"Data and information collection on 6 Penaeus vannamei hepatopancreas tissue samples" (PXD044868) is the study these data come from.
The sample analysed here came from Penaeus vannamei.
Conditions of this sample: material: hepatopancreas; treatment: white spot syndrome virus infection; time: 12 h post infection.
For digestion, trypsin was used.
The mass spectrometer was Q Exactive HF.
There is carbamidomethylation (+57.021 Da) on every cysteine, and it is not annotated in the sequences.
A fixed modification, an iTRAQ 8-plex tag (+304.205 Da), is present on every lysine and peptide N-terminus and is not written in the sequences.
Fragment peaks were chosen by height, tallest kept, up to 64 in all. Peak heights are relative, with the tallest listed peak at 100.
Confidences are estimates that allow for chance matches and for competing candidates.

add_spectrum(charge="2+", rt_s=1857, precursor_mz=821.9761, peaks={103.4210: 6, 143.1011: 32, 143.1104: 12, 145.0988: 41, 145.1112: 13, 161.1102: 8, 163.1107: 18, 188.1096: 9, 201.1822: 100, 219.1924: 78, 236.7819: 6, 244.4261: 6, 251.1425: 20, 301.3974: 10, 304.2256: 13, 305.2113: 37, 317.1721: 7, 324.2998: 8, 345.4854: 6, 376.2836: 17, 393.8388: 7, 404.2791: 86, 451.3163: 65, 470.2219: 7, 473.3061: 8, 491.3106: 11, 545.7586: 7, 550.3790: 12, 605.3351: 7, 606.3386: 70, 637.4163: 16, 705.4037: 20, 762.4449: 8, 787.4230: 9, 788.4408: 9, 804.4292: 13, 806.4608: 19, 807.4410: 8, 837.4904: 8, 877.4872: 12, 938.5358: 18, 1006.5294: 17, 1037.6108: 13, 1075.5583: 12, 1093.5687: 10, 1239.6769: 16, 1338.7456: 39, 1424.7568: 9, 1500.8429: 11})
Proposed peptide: VSDVTAESVK
Confidence in the match: 0.99
Lower-ranked matches: none in contention
Modified residues: only the fixed ones; Chemical formula: C57[13C]14H123N17[15N]2O24; Explained intensity: 48%; Bonds covered: 9 of 9; Species: Penaeus vannamei; Stretches of unproven order: none
Fragment assignments: [(305.2113, "intact tag"), (376.2836, "a1"), (404.2791, "b1"), (451.3163, "y1"), (473.3061, "b2-H2O"), (491.3106, "b2"), (550.3790, "y2"), (606.3386, "b3"), (637.4163, "y3"), (705.4037, "b4"), (788.4408, "b5-H2O"), (806.4608, "b5"), (837.4904, "y5"), (877.4872, "b6"), (938.5358, "y6"), (1006.5294, "b7"), (1037.6108, "y7"), (1075.5583, "b8-H2O"), (1093.5687, "b8"), (1239.6769, "y9")]